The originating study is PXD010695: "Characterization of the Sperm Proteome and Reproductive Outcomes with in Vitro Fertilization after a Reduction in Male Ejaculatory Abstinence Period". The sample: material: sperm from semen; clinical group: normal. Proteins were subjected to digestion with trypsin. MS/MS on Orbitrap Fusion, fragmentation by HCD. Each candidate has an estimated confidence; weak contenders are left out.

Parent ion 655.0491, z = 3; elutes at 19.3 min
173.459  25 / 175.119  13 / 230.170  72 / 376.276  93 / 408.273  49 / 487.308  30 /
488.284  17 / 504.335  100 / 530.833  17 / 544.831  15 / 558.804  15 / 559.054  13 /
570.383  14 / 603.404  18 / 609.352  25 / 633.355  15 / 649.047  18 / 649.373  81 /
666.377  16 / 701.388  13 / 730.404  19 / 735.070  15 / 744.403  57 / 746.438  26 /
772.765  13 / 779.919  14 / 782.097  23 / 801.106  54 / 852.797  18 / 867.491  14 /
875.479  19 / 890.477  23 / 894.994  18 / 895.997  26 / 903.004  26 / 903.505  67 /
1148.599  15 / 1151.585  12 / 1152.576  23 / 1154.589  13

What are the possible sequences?
* [TMT6plex]-LK[TMT6plex]DC[Carbamidomethyl]LENQQK[TMT6plex] - 0.99

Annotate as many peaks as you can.
| m/z | ion |
|---|---|
| 230.170 | intact tag |
| 376.276 | y1 |
| 408.273 | b3++ |
| 487.308 | y2-NH3 |
| 504.335 | y2 |
| 544.831 | b5++ |
| 609.352 | b6++ |
| 649.047 | p-H2O+++ |
| 649.373 | p-NH3+++ |
| 666.377 | b7++ |
| 730.404 | b8++ |
| 746.438 | y4 |
| 875.479 | y5 |
| 1148.599 | y7 |